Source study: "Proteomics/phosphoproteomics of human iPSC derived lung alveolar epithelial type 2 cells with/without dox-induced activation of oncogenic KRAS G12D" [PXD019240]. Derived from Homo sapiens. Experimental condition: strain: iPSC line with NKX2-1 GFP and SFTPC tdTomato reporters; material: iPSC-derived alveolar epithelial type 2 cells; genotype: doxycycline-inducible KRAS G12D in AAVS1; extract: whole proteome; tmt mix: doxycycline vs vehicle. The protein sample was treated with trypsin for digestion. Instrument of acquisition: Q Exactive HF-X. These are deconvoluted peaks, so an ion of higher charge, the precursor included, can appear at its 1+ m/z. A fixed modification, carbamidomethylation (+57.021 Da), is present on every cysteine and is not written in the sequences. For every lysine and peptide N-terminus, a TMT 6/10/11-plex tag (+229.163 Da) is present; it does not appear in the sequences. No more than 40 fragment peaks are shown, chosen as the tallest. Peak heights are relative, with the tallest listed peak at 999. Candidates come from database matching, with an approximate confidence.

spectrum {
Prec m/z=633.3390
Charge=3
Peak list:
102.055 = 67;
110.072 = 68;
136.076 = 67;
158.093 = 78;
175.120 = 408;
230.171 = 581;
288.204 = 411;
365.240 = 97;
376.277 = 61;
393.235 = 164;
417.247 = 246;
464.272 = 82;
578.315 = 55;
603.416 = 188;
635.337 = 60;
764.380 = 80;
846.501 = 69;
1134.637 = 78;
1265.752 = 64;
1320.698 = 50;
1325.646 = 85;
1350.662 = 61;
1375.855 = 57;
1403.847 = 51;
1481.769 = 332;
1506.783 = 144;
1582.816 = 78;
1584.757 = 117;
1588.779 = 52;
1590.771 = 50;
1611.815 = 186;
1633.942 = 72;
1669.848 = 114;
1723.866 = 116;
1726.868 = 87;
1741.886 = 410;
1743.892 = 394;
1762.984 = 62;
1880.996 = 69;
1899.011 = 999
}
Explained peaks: [(102.055, "immonium E"), (136.076, "immonium Y"), (158.093, "y1-NH3"), (175.120, "y1"), (230.171, "tag ion"), (288.204, "y2"), (365.240, "a1"), (393.235, "b1"), (417.247, "y3"), (464.272, "b2"), (578.315, "b3"), (635.337, "b4"), (764.380, "b5"), (1134.637, "y8"), (1320.698, "y10"), (1481.769, "b10")]
Match: YANGETSKGDELR, probability 0.99
Chemical formula: C75[13C]8H134N20[15N]2O28
Monoisotopic mass: 1896.9947 Da
Precursor error: +0.2 ppm
Bond coverage: 8 of 12
From protein: Zinc finger MYM-type protein 3 (ZMYM3, Q14202)
Species: Homo sapiens
Stretches of unproven order: T6-D10